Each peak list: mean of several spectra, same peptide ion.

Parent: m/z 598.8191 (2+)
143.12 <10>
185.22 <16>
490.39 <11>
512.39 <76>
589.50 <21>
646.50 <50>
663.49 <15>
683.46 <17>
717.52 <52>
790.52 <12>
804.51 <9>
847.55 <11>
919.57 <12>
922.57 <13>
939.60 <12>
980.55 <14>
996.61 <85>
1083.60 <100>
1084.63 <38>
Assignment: ISGQEAVAFFK (90%)
Modified residues: none
Calculated monoisotopic mass: 1195.6237 Da
Share of listed intensity explained: 57%
Backbone bonds with an ion: 4 of 10
Order not fixed by the main ion series: Q4-V7, A8-K11
Peak labels: [(512.39, "y4"), (922.57, "y8-NH3"), (939.60, "y8"), (996.61, "y9"), (1083.60, "y10"), (1084.63, "y10+i")]

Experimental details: Sample species: Zea mays. Acquired with HCD fragmentation. MS2 resolution: low (0.5 m/z tolerance).